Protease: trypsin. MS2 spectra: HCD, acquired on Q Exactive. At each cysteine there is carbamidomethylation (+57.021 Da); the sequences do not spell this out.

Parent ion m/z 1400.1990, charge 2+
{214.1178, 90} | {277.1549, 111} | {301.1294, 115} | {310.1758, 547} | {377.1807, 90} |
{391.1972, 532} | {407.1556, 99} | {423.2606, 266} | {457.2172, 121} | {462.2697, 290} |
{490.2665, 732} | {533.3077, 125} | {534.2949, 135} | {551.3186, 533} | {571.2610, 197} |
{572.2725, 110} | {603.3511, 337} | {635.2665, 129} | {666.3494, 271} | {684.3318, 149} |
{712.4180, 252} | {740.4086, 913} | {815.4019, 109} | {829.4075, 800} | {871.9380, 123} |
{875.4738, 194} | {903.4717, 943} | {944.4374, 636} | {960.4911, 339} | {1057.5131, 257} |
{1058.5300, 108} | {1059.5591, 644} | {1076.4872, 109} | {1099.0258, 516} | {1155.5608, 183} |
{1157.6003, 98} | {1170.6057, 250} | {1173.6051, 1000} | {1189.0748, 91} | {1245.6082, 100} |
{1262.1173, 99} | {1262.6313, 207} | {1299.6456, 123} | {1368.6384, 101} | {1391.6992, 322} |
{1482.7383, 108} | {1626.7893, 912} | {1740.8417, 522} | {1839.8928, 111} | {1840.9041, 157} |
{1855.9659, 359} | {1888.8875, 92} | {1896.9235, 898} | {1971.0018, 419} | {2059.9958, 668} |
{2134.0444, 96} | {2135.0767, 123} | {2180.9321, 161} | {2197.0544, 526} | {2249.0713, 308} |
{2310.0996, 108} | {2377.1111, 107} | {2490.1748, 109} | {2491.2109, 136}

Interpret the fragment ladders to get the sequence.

A neutral mass of 2798.383 Da follows from the precursor at m/z 1400.1990 with charge 2+.

We read the y series from the C-terminus, starting from water plus a proton (19.018):
y2 310.1758: +291.1580 = a gap that could be K + Y
y3 423.2606: +113.0848 = L/I
y4 551.3186: +128.0580 = Q
y5 666.3494: +115.0308 = D
y6 829.4075: +163.0581 = Y
y7 944.4374: +115.0299 = D
y8 1057.5131: +113.0757 = L/I
y9 1170.6057: +113.0926 = L/I
y10 1299.6456: +129.0399 = E
y 1626.7893: +327.1437 = a gap of unknown composition
y 1740.8417: +114.0524 = N
y 1839.8928: +99.0511 = V
y 1896.9235: +57.0307 = G
y 2059.9958: +163.0723 = Y
y 2197.0544: +137.0586 = H
Whole peptide (MH+) minus the last y ion: 602.34 = a gap of unknown composition

b fragments, read from the N-terminus, starting with one proton (1.007):
b2 277.1549: +276.1476 = a gap that could be L/I + Y
b3 391.1972: +114.0423 = N
b4 490.2665: +99.0693 = V
b5 603.3511: +113.0846 = L/I
b6 740.4086: +137.0575 = H
b7 903.4717: +163.0631 = Y
b8 960.4911: +57.0194 = G
b9 1059.5591: +99.0680 = V
b10 1173.6051: +114.0460 = N
b 1855.9659: +682.3608 = a gap of unknown composition
b 1971.0018: +115.0359 = D

These steps get as far as [gap 276.1476]NVLHYGVN[gap 327.1437]ELLDYDQL[gap 291.1580], leaving the gaps open. L stands for leucine or isoleucine, which have the same mass.

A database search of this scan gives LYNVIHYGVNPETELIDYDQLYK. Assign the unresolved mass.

276.1476 Da is LY, whose residues add up to 276.147.
327.1437 Da is PET, whose residues add up to 327.143.
291.1580 Da is YK, whose residues add up to 291.158.
Peptide mass: 2798.380 Da (calculated).

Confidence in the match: 0.99
Identified fragments:
internal NV	214.1178
b2	277.1549
internal HY	301.1294
y2	310.1758
internal YNV	377.1807
b3	391.1972
internal YDQ	407.1556
y3	423.2606
internal HYGV	457.2172
a4	462.2697
b4	490.2665
y4-H2O	533.3077
y4-NH3	534.2949
y4	551.3186
b5	603.3511
y5	666.3494
a6	712.4180
b6	740.4086
b14(2+)	815.4019
y6	829.4075
b15(2+)	871.9380
a7	875.4738
b7	903.4717
y7	944.4374
b8	960.4911
y8	1057.5131
b18-H2O(2+)	1058.5300
b9	1059.5591
y18(2+)	1099.0258
y19(2+)	1155.5608
y9	1170.6057
b10	1173.6051
b20(2+)	1189.0748
b21(2+)	1245.6082
y21(2+)	1262.1173
y10	1299.6456
parent-NH3(2+)	1391.6992
b13-H2O	1482.7383
y13	1626.7893
y14	1740.8417
y15	1839.8928
y15 M+1	1840.9041
b16	1855.9659
y16	1896.9235
b17	1971.0018
y17	2059.9958
b18	2134.0444
y18	2197.0544
b19	2249.0713
y19	2310.0996
b20	2377.1111